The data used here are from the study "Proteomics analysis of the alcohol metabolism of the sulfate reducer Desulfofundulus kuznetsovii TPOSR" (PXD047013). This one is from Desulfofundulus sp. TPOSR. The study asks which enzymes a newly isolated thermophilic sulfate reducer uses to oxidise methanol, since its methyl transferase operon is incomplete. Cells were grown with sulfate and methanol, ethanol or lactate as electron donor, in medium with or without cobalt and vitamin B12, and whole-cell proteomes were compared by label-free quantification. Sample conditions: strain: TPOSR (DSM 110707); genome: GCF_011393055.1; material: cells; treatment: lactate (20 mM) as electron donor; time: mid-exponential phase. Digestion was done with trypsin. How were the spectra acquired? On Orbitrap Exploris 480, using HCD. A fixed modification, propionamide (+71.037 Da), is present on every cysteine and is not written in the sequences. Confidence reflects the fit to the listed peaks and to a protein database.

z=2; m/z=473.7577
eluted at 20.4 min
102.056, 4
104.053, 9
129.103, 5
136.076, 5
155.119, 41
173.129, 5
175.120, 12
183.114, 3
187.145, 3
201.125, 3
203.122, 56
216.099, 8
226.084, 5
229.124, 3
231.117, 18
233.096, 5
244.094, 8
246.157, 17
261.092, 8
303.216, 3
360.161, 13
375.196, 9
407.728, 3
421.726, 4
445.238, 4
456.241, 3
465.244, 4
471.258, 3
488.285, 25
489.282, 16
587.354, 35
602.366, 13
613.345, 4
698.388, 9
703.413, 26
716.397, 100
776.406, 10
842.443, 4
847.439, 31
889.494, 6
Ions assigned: y(6) at 716.397, a(2) at 203.122, y(5) at 587.354, y(7) at 847.439, y(4) at 488.285, b(2) at 231.117, y(2) at 246.157, b(3) at 360.161, y(1) at 175.120, y(6)-H2O at 698.388, y(3) at 375.196, imm. M at 104.053, internal ME at 261.092, internal ME-CO at 233.096, parent-NH3++ at 465.244, imm. E at 102.056, y(4)-NH3 at 471.258
Top candidate: VMEVIEAR
Probability: 0.99
Chemical formula: C40H71N11O13S | Cleavages seen: 7 of 7 | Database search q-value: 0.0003 | Measured neutral mass: 945.501 Da | Order not fixed by the main ion series: none